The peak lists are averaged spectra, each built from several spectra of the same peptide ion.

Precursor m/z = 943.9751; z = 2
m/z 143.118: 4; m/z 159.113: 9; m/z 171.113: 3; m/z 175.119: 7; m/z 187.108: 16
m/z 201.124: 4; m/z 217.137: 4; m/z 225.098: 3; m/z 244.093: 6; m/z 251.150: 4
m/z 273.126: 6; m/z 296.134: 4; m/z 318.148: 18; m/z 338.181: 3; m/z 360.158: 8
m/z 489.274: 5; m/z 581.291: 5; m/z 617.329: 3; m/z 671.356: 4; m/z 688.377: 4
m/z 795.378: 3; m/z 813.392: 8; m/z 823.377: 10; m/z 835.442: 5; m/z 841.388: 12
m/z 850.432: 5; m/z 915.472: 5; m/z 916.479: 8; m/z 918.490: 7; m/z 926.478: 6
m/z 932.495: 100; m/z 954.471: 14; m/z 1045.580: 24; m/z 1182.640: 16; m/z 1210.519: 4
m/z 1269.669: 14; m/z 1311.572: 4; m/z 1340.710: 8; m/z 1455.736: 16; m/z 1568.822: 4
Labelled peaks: 175.119 (y1 +R), 671.356 (y12^2), 187.108 (b2 +SV), 318.148 (b3 +M), 841.388 (b8), 954.471 (b9 +L), 915.472 (y8-H2O), 823.377 (b8-H2O), 159.113 (a2), 813.392 (a8), 926.478 (a9), 296.134 (int ASH), 338.181 (int SHL), 360.158 (int MID)
Interpretation: SVMIDASHLPFAQN[+0.9840]ISR
Reliability: probable, 90%
Alternative assignments: SVMIDASHLPFAQ[+0.9840]NISR (outside chance, 10%)
Elemental formula: C82H131N23O26S
Intensity explained: 32%
Cleavages seen: 6 of 16
Protein: D-tagatose-1,6-bisphosphate aldolase subunit GatY (gatY, P0C8J6)
Position in protein: 100-116
Species: Escherichia coli

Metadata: Sample organism: Escherichia coli. Fragmentation technique: HCD.